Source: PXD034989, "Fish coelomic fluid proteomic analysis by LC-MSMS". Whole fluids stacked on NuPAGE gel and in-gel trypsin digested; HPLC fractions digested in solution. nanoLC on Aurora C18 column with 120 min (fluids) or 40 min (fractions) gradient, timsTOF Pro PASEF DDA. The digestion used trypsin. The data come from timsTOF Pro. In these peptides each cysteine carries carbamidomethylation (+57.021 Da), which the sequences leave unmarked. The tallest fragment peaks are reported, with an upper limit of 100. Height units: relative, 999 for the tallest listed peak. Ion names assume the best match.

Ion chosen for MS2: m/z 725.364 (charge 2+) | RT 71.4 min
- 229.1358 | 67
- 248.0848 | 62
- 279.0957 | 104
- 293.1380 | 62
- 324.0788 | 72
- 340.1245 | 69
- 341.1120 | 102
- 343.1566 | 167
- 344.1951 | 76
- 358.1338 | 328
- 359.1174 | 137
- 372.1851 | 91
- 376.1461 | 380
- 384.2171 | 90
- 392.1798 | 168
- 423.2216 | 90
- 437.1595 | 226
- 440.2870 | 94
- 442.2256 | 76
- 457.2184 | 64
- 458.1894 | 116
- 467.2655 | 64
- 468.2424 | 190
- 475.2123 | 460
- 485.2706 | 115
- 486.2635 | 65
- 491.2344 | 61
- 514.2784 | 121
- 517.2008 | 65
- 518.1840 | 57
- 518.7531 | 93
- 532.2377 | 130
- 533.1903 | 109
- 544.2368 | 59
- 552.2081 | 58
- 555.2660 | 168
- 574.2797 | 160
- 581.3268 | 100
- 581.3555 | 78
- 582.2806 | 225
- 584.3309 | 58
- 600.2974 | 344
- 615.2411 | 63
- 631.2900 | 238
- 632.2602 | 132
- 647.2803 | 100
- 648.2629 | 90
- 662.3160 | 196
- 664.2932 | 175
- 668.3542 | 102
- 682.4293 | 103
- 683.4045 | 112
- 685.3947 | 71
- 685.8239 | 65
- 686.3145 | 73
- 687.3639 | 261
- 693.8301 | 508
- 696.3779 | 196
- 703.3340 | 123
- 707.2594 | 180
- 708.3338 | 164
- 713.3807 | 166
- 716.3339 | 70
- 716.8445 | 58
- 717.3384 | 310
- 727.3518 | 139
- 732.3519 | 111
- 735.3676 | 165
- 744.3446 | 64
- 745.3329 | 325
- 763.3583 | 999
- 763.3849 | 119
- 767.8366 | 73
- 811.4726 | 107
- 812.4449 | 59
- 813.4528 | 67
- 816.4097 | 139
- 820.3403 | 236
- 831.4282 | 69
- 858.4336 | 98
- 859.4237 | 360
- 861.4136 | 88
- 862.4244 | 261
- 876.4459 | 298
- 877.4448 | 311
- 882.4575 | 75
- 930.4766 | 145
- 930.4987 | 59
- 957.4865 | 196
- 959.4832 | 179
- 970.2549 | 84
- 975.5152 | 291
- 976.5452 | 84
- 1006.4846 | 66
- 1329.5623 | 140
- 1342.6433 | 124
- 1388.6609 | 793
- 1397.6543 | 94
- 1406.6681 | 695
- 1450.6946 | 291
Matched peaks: 248.0848 [y2 +DN] | 376.1461 [y3 +Q] | 475.2123 [y4 +V] | 574.2797 [y5 +V] | 687.3639 [y6 +L] | 957.4865 [y9 +GNV] | 279.0957 [b2 +YD] | 392.1798 [b3 +I] | 664.2932 [b6 +TGN] | 763.3583 [b7 +V] | 876.4459 [b8 +L] | 975.5152 [b9 +V] | 358.1338 [y3-H2O] | 359.1174 [y3-NH3] | 458.1894 [y4-NH3] | 882.4575 [y8-H2O] | 532.2377 [b5-H2O] | 858.4336 [b8-H2O] | 859.4237 [b8-NH3] | 735.3676 [a7] | 716.8445 [prec-NH3 2+] | 343.1566 [internal VQD] | 372.1851 [internal TGNV] | 440.2870 [internal LVVQ] | 442.2256 [internal VVQD] | 877.4448 [b8 isotope]
First choice: YDITGNVLVVQDN [99%]
PTMs: none
Formula: C63H100N16O23
Bonds covered: 9 of 12
Precursor neutral mass: 1448.713 Da
Order taken from the database: Y1-D2, G5-N6, D12-N13